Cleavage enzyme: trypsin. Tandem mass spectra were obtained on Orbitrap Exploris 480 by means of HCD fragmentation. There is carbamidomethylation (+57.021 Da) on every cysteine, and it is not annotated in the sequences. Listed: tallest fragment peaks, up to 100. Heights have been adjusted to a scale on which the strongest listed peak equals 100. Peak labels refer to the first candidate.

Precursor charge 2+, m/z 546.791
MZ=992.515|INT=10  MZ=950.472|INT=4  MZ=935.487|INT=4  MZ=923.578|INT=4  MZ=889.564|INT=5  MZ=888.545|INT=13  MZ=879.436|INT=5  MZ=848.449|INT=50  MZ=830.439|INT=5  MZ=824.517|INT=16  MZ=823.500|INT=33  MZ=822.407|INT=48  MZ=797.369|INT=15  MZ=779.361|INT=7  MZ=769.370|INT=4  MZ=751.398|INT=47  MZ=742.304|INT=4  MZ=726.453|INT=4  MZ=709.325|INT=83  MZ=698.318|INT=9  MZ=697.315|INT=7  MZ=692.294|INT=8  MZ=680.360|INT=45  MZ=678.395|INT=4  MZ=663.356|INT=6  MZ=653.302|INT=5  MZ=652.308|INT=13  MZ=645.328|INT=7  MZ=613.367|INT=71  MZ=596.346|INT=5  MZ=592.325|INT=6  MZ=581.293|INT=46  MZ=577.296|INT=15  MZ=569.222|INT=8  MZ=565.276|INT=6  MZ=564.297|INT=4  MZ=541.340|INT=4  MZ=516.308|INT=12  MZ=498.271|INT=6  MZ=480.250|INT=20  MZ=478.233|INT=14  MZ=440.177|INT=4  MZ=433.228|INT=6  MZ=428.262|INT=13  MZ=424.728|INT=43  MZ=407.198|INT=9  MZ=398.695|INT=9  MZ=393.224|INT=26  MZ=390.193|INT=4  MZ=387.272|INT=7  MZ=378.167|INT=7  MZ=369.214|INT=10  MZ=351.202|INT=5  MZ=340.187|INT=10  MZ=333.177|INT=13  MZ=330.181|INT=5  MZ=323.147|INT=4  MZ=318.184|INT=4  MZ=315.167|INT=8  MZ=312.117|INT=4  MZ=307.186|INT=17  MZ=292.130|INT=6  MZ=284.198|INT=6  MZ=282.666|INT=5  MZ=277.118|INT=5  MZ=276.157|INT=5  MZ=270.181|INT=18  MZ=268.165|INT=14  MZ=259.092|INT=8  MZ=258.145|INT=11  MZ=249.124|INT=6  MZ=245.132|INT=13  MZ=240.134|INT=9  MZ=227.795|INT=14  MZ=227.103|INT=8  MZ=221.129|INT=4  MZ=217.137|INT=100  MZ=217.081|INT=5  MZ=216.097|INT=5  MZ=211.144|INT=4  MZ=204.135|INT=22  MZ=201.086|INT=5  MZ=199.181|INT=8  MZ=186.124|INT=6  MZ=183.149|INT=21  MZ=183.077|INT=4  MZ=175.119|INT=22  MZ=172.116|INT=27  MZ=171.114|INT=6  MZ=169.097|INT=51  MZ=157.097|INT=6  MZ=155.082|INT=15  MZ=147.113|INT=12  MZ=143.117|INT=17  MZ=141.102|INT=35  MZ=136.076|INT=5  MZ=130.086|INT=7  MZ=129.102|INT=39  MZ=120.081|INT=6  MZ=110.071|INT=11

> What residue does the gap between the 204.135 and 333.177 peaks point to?
The distance between the peaks is 129.042, which fits the residue mass of glutamate (E), 129.043.

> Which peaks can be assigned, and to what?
[(147.113, "y1 +K"), (204.135, "y2 +G"), (333.177, "y3 +E"), (480.250, "y4 +F"), (581.293, "y5 +T"), (680.360, "y6 +V"), (751.398, "y7 +A"), (848.449, "y8 +P"), (424.728, "y8++"), (245.132, "b2 +ML"), (129.102, "y1-H2O"), (130.086, "y1-NH3"), (186.124, "y2-H2O"), (315.167, "y3-H2O"), (830.439, "y8-H2O"), (217.137, "a2"), (268.165, "int(PAV)"), (369.214, "int(PAVT)"), (378.167, "int(TFE)"), (645.328, "int(PAVTFE)"), (120.081, "immonium F")]

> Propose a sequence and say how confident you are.
MLPAVTFEGK, almost certain
Probable co-eluting peptide: VGILGSGDFAR, 2+, precursor 546.30. Ions: b2 157.097, y1 175.119, b3 270.181, y3 393.224, y5 565.276, y6 652.308, y7 709.325, y8 822.407, y10 992.515